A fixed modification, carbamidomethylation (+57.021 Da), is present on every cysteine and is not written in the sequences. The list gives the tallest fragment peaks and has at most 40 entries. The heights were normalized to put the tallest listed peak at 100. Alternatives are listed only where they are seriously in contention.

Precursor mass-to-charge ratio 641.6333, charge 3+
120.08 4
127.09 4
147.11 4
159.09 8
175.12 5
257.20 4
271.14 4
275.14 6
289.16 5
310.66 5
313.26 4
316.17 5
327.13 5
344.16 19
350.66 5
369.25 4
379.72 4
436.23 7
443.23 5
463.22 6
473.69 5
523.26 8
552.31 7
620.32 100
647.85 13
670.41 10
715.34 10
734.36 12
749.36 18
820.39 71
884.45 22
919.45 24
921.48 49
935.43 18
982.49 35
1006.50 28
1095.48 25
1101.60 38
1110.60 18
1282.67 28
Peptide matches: {"LAWDASAICSNNPSFGGR": "firm"}
Elemental formula: C82H123N25O27S; Theoretical neutral mass: 1921.8741 Da; Precursor error: +2.1 ppm; Cleavages seen: 9 of 17; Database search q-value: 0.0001; From protein: Alpha-amylase (CHLRE_08g362450v5, A0A2K3DGK5); Protein positions: 414-431; Protein's organism: Chlamydomonas reinhardtii; Neutral mass: 1921.878 Da
Peak labels:
120.08 4 imm F
127.09 4 unassigned
147.11 4 unassigned
159.09 8 imm W
175.12 5 y1
257.20 4 unassigned
271.14 4 unassigned
275.14 6 unassigned
289.16 5 y3
310.66 5 y6^2+
313.26 4 unassigned
316.17 5 unassigned
327.13 5 unassigned
344.16 19 unassigned
350.66 5 unassigned
369.25 4 unassigned
379.72 4 unassigned
436.23 7 y4
443.23 5 unassigned
463.22 6 unassigned
473.69 5 unassigned
523.26 8 y5
552.31 7 unassigned
620.32 100 y6
647.85 13 unassigned
670.41 10 unassigned
715.34 10 b7
734.36 12 y7
749.36 18 unassigned
820.39 71 unassigned
884.45 22 unassigned
919.45 24 unassigned
921.48 49 unassigned
935.43 18 y9
982.49 35 unassigned
1006.50 28 unassigned
1095.48 25 y10
1101.60 38 unassigned
1110.60 18 unassigned
1282.67 28 unassigned

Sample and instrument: This sample is of Chlamydomonas reinhardtii origin. The sample: material: cells, membrane-enriched pellet; treatment: control (UV-B blocked); time: 16 h; medium: High Salt Medium. Digestion: trypsin. Mass spectrometer: Q Exactive HF.